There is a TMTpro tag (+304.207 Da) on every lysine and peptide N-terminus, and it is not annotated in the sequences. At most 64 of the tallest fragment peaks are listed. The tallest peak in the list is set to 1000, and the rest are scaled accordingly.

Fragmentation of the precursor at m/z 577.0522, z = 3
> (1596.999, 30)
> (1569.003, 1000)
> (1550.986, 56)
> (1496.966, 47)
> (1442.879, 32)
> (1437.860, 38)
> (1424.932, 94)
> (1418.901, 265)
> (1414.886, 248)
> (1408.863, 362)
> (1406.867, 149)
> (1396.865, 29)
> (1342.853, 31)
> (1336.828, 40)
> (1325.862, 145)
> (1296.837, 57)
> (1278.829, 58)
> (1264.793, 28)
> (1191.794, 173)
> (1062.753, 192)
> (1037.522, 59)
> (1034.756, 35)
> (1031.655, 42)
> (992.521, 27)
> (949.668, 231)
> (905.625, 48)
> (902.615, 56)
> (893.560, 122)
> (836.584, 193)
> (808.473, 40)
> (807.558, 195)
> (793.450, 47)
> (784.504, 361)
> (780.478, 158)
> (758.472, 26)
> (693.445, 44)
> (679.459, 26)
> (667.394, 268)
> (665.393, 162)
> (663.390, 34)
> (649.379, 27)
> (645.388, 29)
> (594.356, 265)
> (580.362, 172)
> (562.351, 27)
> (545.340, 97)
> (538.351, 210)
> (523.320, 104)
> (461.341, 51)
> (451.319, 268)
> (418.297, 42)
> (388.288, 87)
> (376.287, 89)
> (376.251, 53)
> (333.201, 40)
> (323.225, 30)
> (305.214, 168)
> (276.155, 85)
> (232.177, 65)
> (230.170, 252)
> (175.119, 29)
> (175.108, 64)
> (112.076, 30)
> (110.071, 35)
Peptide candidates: {"VKLIESK": "99%"}
Share of listed intensity explained: 31%
Bonds covered: 6 of 6
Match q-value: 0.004
Ions assigned:
mz,ion
305.214,tag ion
376.287,a1
451.319,y1
538.351,y2
649.379,y3-H2O
667.394,y3
780.478,y4
836.584,b2
893.560,y5
949.668,b3
1034.756,a4
1062.753,b4
1191.794,b5
1278.829,b6
1325.862,y6

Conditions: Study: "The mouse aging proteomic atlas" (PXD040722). The sample was obtained from Mus musculus. Sample conditions: strain: C57BL/6J; genotype: wild type; mixed in run: ages 6, 15, 24 and 30 months. Proteins were proteolysed with trypsin. MS/MS acquired on Orbitrap Fusion Lumos.